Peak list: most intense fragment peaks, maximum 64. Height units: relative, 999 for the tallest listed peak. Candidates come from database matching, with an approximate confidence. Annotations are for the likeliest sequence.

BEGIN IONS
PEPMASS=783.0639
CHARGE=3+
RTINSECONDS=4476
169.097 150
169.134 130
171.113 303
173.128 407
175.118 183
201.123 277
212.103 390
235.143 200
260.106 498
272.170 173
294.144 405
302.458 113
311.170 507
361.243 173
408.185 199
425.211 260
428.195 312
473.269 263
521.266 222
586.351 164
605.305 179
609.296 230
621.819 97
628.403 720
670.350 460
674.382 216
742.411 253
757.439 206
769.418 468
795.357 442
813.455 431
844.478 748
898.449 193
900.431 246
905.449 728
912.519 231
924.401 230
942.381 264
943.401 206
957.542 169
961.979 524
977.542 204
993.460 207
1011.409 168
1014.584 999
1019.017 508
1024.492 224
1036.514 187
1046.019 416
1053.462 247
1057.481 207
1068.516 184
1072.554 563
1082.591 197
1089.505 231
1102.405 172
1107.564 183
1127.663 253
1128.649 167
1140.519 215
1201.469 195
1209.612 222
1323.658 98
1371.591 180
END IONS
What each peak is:
175.118  y1 +R
272.170  y2 +P
742.411  y7
813.455  y8 +A
912.519  y9 +V
1072.554  y10 +C(cam)
1209.612  y11 +H
605.305  y11++
905.449  y17++
961.979  y18++ +I
1019.017  y19++ +N
212.103  b2 +NP
311.170  b3 +V
425.211  b4 +N
294.144  b3-NH3
408.185  b4-NH3
521.266  b5-NH3
Proposed sequence: NPVNIGDSIDLHC(cam)VASGIVNPR
Reliability: very high, 99%
Elemental formula: C99H163N31O33S
Monoisotopic mass: 2346.1750 Da
Error: -2.2 ppm
Matched intensity: 32%
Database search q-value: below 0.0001
Neutral mass: 2346.170 Da
Residues the ladder does not order: N1-P2, G6-L11, S16-N20

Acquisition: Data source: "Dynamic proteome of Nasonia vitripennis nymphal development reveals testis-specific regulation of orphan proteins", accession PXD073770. Species: Nasonia vitripennis. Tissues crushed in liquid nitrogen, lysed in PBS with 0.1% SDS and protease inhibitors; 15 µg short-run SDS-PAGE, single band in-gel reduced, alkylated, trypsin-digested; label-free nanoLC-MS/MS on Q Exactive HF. Digestion of the proteins employed trypsin. Spectrometer: Q Exactive HF.